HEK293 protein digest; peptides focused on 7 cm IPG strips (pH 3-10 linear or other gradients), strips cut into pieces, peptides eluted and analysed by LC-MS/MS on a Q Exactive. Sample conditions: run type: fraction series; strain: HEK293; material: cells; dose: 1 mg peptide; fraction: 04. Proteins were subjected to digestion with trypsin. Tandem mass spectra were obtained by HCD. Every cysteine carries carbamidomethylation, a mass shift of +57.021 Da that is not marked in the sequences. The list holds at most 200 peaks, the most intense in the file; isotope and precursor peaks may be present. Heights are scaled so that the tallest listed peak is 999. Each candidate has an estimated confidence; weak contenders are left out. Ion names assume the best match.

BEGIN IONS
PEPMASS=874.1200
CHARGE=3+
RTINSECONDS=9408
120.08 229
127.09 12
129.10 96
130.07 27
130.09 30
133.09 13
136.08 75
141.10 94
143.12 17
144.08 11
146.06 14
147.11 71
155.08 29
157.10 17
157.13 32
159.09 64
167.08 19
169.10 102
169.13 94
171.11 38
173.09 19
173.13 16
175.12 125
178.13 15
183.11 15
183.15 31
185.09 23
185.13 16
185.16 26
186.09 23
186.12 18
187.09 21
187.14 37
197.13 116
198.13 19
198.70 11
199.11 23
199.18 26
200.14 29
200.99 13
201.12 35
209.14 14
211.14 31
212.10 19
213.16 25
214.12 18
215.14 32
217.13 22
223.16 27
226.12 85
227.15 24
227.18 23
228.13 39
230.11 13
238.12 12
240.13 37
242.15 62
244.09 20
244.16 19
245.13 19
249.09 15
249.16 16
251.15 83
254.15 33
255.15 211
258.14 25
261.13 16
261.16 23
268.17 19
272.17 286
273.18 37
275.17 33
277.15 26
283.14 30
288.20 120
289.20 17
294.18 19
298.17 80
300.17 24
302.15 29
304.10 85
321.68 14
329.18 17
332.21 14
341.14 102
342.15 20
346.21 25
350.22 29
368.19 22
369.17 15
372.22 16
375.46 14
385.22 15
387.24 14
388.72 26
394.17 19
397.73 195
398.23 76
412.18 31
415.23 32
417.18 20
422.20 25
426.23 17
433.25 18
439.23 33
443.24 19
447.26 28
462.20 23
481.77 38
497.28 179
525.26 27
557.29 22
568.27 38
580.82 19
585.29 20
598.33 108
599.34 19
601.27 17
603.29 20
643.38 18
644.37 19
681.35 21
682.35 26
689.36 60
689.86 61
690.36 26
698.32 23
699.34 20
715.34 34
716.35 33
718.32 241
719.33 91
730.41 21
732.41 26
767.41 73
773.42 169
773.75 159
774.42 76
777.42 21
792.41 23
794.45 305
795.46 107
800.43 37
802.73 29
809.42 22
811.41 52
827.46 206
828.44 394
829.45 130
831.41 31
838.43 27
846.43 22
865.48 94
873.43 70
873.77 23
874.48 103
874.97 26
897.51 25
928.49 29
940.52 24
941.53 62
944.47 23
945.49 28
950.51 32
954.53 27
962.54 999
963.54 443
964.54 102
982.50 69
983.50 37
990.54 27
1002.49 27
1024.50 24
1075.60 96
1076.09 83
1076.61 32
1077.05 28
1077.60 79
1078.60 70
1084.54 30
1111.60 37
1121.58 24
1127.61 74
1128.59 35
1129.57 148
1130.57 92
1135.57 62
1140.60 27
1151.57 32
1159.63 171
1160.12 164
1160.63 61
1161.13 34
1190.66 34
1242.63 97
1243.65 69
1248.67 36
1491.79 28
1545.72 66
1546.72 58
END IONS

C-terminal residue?
That is arginine (R).

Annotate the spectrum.
962.54	y(9)
963.54	y(9) isotope
828.44	b(8)
794.45	y(7)
272.17	y(2)
120.08	imm. F
255.15	y(2)-NH3
397.73	y(7)(2+)
497.28	y(4)
1129.57	b(11)
829.45	b(8) isotope
175.12	y(1)
197.13	int. PV
598.33	y(5)
795.46	y(7) isotope
964.54	y(9) 2nd isotope
169.10	int. PA
129.10	int. GV-CO
169.13	int. PV-CO
865.48	y(8)
141.10	int. PA-CO
1130.57	b(11) isotope
226.12	int. PQ
304.10	int. MGD
298.17	int. PVT
398.23	y(7)(2+) isotope
982.50	b(10)
1545.72	b(15)
689.86	y(13)(2+)
1546.72	b(15) isotope
811.41	b(8)-NH3
481.77	y(9)(2+)
568.27	b(6)
171.11	int. TP-CO
800.43	a(8)
983.50	b(10) isotope
273.18	y(2) isotope
201.12	int. VT
715.34	b(7)
1190.66	y(11)
254.15	b(3)
439.23	b(5)
415.23	int. FLPG
183.15	int. LP-CO
211.14	int. LP
155.08	b(2)
302.15	int. PGF
1491.79	y(14)
388.72	y(7)-H2O(2+)
690.36	y(13)(2+) isotope
422.20	b(5)-NH3
698.32	b(7)-NH3
186.09	int. NA
199.11	int. TP
462.20	int. NAQ[Deamidated]F
368.19	b(4)
777.42	y(7)-NH3
681.35	y(13)-NH3(2+)
268.17	int. LPG
214.12	int. VN
186.12	int. VN-CO
433.25	y(8)(2+)
157.10	int. GV
173.13	int. VT-CO
183.11	int. VT-H2O
127.09	a(2)

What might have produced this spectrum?
PGVNAQ[Deamidated]FLPGFLMGDLPAPVTPQPR
How sure: fairly high
Alternatives: PGVN[Deamidated]AQFLPGFLMGDLPAPVTPQPR - very low
The doubt is over which residue is modified.